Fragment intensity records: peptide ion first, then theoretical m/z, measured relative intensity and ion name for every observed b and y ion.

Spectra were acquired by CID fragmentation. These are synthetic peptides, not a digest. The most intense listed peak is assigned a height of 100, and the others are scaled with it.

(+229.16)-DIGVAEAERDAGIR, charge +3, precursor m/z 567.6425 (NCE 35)
mz=175.119 int=4 (y_1); mz=344.198 int=9 (y_6²⁺); mz=345.197 int=7 (b_1); mz=416.262 int=42 (y_4)
mz=444.238 int=28 (y_8²⁺); mz=458.281 int=2 (b_2); mz=515.303 int=6 (b_3); mz=531.289 int=5 (y_5)
mz=544.278 int=1 (y_10²⁺); mz=585.819 int=6 (b_9²⁺); mz=593.812 int=1 (y_11²⁺); mz=614.371 int=12 (b_4)
mz=622.323 int=3 (y_12²⁺); mz=643.333 int=100 (b_10²⁺); mz=678.852 int=20 (b_11²⁺); mz=685.408 int=10 (b_5)
mz=687.390 int=1 (y_6); mz=707.362 int=29 (b_12²⁺); mz=763.904 int=27 (b_13²⁺); mz=814.451 int=15 (b_6)
mz=885.488 int=2 (b_7); mz=1014.531 int=3 (b_8)

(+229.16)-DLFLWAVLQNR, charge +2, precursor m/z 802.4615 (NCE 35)
mz=289.162 int=2 (y_2); mz=315.190 int=1 (y_5²⁺); mz=345.197 int=54 (b_1); mz=417.220 int=8 (y_3)
mz=443.748 int=1 (y_7²⁺); mz=458.281 int=46 (b_2); mz=530.305 int=22 (y_4); mz=605.350 int=81 (b_3)
mz=629.373 int=33 (y_5); mz=630.367 int=5 (y_10²⁺); mz=700.410 int=50 (y_6); mz=718.434 int=99 (b_4)
mz=886.489 int=100 (y_7); mz=904.513 int=45 (b_5); mz=975.550 int=63 (b_6); mz=999.573 int=76 (y_8)
mz=1074.619 int=55 (b_7); mz=1146.642 int=66 (y_9); mz=1187.703 int=20 (b_8); mz=1259.726 int=46 (y_10)
mz=1315.761 int=10 (b_9); mz=1429.804 int=10 (b_10)

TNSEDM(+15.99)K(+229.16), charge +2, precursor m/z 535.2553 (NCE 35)
mz=216.098 int=31 (b_2); mz=303.130 int=10 (b_3); mz=376.276 int=60 (y_1); mz=384.194 int=3 (y_4²⁺)
mz=427.710 int=100 (y_5²⁺); mz=432.173 int=15 (b_4); mz=484.731 int=16 (y_6²⁺); mz=523.311 int=50 (y_2)
mz=547.199 int=20 (b_5); mz=638.338 int=82 (y_3); mz=694.235 int=6 (b_6); mz=767.381 int=32 (y_4)
mz=854.413 int=86 (y_5)

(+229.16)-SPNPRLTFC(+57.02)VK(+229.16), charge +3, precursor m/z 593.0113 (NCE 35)
mz=317.202 int=20 (b_1); mz=318.191 int=5 (y_3²⁺); mz=376.276 int=26 (y_1); mz=391.230 int=22 (b_5²⁺)
mz=447.772 int=3 (b_6²⁺); mz=475.344 int=23 (y_2); mz=498.295 int=4 (b_7²⁺); mz=528.298 int=39 (b_3)
mz=571.830 int=18 (b_8²⁺); mz=625.351 int=18 (b_4); mz=635.375 int=32 (y_3); mz=651.845 int=18 (b_9²⁺)
mz=682.390 int=3 (y_9²⁺); mz=701.379 int=11 (b_10²⁺); mz=730.916 int=100 (y_10²⁺); mz=781.452 int=3 (b_5)
mz=782.443 int=22 (y_4); mz=883.491 int=16 (y_5); mz=995.584 int=1 (b_7); mz=996.575 int=12 (y_6)

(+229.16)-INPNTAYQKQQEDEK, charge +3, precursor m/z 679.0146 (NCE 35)
mz=276.155 int=14 (y_2); mz=343.254 int=3 (b_1); mz=388.675 int=2 (y_6²⁺); mz=391.182 int=4 (y_3)
mz=452.722 int=7 (y_7²⁺); mz=457.297 int=18 (b_2); mz=516.751 int=9 (y_8²⁺); mz=520.225 int=8 (y_4)
mz=554.350 int=12 (b_3); mz=598.283 int=15 (y_9²⁺); mz=630.351 int=13 (b_9²⁺); mz=633.802 int=8 (y_10²⁺)
mz=648.284 int=17 (y_5); mz=668.393 int=2 (b_4); mz=684.326 int=2 (y_11²⁺); mz=694.380 int=10 (b_10²⁺)
mz=741.347 int=5 (y_12²⁺); mz=758.409 int=10 (b_11²⁺); mz=769.441 int=8 (b_5); mz=776.342 int=17 (y_6)
mz=789.873 int=3 (y_13²⁺); mz=822.931 int=24 (b_12²⁺); mz=840.478 int=29 (b_6); mz=846.895 int=4 (y_14²⁺)
mz=880.444 int=100 (b_13²⁺); mz=904.437 int=18 (y_7); mz=944.966 int=3 (b_14²⁺); mz=1003.541 int=12 (b_7)
mz=1032.496 int=9 (y_8); mz=1131.600 int=8 (b_8); mz=1195.559 int=5 (y_9); mz=1259.695 int=4 (b_9)

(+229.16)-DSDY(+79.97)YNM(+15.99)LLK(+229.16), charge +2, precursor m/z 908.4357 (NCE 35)
mz=345.197 int=57 (b_1); mz=376.276 int=81 (y_1); mz=432.229 int=12 (b_2); mz=489.360 int=40 (y_2)
mz=547.256 int=100 (b_3); mz=602.444 int=28 (y_3); mz=749.479 int=11 (y_4); mz=790.286 int=17 (b_4)
mz=863.522 int=12 (y_5); mz=953.349 int=11 (b_5); mz=1026.586 int=9 (y_6); mz=1067.392 int=17 (b_6)
mz=1214.427 int=9 (b_7); mz=1269.615 int=50 (y_7); mz=1327.511 int=16 (b_8); mz=1384.642 int=12 (y_8)
mz=1440.596 int=42 (b_9); mz=1471.674 int=39 (y_9)

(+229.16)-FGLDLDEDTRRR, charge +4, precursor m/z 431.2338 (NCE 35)
mz=166.114 int=2 (y_2²⁺); mz=175.119 int=17 (y_1); mz=196.794 int=9 (y_4³⁺); mz=235.137 int=1 (y_5³⁺)
mz=278.151 int=11 (y_6³⁺); mz=294.688 int=18 (y_4²⁺); mz=316.493 int=8 (y_7³⁺); mz=331.220 int=5 (y_2)
mz=352.202 int=14 (y_5²⁺); mz=354.188 int=57 (y_8³⁺); mz=377.239 int=25 (b_1); mz=392.530 int=52 (y_9³⁺)
mz=416.723 int=82 (y_6²⁺); mz=434.260 int=13 (b_2); mz=449.232 int=4 (y_11³⁺); mz=474.236 int=100 (y_7²⁺)
mz=487.321 int=4 (y_3); mz=516.605 int=12 (b_11³⁺); mz=530.778 int=91 (y_8²⁺); mz=547.344 int=53 (b_3)
mz=588.369 int=85 (y_4); mz=662.371 int=58 (b_4); mz=696.354 int=7 (b_10²⁺); mz=703.396 int=4 (y_5)
mz=774.404 int=1 (b_11²⁺); mz=775.455 int=3 (b_5); mz=890.482 int=2 (b_6)

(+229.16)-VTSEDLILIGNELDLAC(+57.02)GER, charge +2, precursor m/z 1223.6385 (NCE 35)
mz=430.286 int=4 (b_2); mz=517.318 int=4 (b_3); mz=521.214 int=4 (y_4); mz=592.251 int=5 (y_5)
mz=646.361 int=11 (b_4); mz=705.335 int=77 (y_6); mz=761.388 int=96 (b_5); mz=820.362 int=9 (y_7)
mz=874.472 int=60 (b_6); mz=933.446 int=16 (y_8); mz=987.556 int=94 (b_7); mz=1059.523 int=1 (y_19²⁺)
mz=1062.488 int=5 (y_9); mz=1100.640 int=100 (b_8); mz=1176.531 int=15 (y_10); mz=1213.724 int=3 (b_9)
mz=1233.553 int=66 (y_11); mz=1270.746 int=6 (b_10); mz=1346.637 int=41 (y_12); mz=1384.788 int=3 (b_11)
mz=1459.721 int=64 (y_13); mz=1513.831 int=7 (b_12); mz=1572.805 int=19 (y_14); mz=1626.915 int=4 (b_13)
mz=1685.889 int=44 (y_15); mz=1741.942 int=25 (b_14); mz=1800.916 int=9 (y_16); mz=1855.026 int=3 (b_15)
mz=1926.063 int=4 (b_16); mz=1929.959 int=2 (y_17)

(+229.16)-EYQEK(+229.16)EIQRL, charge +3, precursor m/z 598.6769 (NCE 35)
mz=288.203 int=2 (y_2); mz=359.213 int=9 (b_1); mz=416.262 int=7 (y_3); mz=508.327 int=22 (y_6²⁺)
mz=522.276 int=7 (b_2); mz=529.346 int=21 (y_4); mz=568.821 int=16 (b_5²⁺); mz=572.848 int=6 (y_7²⁺)
mz=633.343 int=100 (b_6²⁺); mz=636.877 int=3 (y_8²⁺); mz=650.335 int=5 (b_3); mz=658.388 int=4 (y_5)
mz=689.885 int=26 (b_7²⁺); mz=718.409 int=30 (y_9²⁺); mz=753.914 int=27 (b_8²⁺); mz=779.377 int=14 (b_4)

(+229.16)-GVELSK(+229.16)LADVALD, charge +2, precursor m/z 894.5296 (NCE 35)
mz=386.260 int=1 (b_2); mz=515.303 int=5 (b_3); mz=537.324 int=5 (y_8²⁺); mz=593.384 int=7 (b_7²⁺)
mz=628.387 int=11 (b_4); mz=637.382 int=3 (y_10²⁺); mz=686.416 int=100 (b_9²⁺); mz=715.419 int=2 (b_5)
mz=716.383 int=1 (y_7); mz=735.950 int=40 (b_10²⁺); mz=771.469 int=81 (b_11²⁺); mz=828.011 int=39 (b_12²⁺)
mz=1072.677 int=2 (b_6); mz=1073.640 int=2 (y_8); mz=1160.672 int=2 (y_9); mz=1185.761 int=2 (b_7)
mz=1256.798 int=1 (b_8); mz=1273.756 int=2 (y_10); mz=1371.825 int=1 (b_9)

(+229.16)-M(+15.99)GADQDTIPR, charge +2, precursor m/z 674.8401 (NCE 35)
mz=486.303 int=100 (y_4); mz=620.291 int=42 (b_4); mz=729.389 int=58 (y_6); mz=863.377 int=58 (b_6)
mz=972.474 int=8 (y_9); mz=1077.508 int=8 (b_8)

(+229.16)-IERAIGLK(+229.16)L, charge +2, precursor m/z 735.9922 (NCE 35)
mz=343.254 int=8 (b_1); mz=435.274 int=1 (b_6²⁺); mz=472.297 int=15 (b_2); mz=489.360 int=19 (y_2)
mz=491.816 int=8 (b_7²⁺); mz=500.347 int=46 (y_7²⁺); mz=564.869 int=4 (y_8²⁺); mz=602.444 int=7 (y_3)
mz=628.398 int=14 (b_3); mz=659.465 int=33 (y_4); mz=670.445 int=100 (b_8²⁺); mz=699.435 int=7 (b_4)
mz=772.549 int=14 (y_5); mz=812.519 int=10 (b_5); mz=843.586 int=27 (y_6); mz=869.541 int=6 (b_6)
mz=982.625 int=16 (b_7); mz=999.688 int=16 (y_7); mz=1128.730 int=5 (y_8)